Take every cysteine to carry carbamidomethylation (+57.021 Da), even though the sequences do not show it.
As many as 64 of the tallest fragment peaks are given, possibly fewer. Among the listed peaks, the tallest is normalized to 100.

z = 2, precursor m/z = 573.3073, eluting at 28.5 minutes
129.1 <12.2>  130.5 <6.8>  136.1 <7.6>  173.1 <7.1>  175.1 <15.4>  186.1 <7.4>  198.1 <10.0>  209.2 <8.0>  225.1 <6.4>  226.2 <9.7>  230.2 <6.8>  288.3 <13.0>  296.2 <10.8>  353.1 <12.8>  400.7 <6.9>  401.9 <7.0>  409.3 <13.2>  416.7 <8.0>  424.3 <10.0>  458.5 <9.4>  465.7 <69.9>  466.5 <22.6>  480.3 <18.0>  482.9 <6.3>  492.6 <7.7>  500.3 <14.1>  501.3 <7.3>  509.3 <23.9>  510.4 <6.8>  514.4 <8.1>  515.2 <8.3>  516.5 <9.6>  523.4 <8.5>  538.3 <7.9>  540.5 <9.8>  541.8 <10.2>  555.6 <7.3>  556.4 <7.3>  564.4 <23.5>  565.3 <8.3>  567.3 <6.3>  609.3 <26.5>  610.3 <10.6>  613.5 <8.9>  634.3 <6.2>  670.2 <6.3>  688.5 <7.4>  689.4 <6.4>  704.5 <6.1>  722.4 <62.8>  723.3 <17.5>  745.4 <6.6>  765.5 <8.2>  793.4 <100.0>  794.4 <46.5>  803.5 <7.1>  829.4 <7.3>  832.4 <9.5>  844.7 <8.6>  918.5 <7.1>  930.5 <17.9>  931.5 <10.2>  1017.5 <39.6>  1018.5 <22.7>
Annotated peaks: 175.1 = y1 | 198.1 = b2-H2O | 353.1 = b3 | 409.3 = y3 | 424.3 = b4 | 465.7 = y8²⁺ | 480.3 = y4 | 509.3 = y9²⁺ or a5 | 564.4 = precursor-H2O²⁺ | 609.3 = y5 | 610.3 = y5 iso1 | 704.5 = y6-H2O | 722.4 = y6 | 723.3 = y6 iso1 | 793.4 = y7 | 794.4 = y7 iso1 | 930.5 = y8 | 931.5 = y8 iso1 | 1017.5 = y9 | 1018.5 = y9 iso1
Proposed sequence: KSHAIEAFSR - 0.99
Theoretical neutral mass: 1144.5989 Da | Precursor error: +1.0 ppm | Intensity explained: 60% | Backbone bonds with an ion: 8 of 9 | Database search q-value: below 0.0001 | Source protein: T-complex protein 1 subunit beta (CCT2, Q940P8) | Position in protein: 427-436 | Species: Arabidopsis thaliana | Precursor neutral mass: 1144.600 Da

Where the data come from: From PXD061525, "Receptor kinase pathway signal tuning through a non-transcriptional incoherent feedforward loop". Taxon: Arabidopsis thaliana. Conditions of this sample: treatment: CLE45 peptide; material: roots; dose: 20 nM; time: 3 h treatment; extract: anti-GFP immunoprecipitate, gel lane 15-250 kDa. Protease: trypsin. The instrument was Orbitrap Fusion. Fragments were measured at unit resolution, so match them within 0.5 m/z.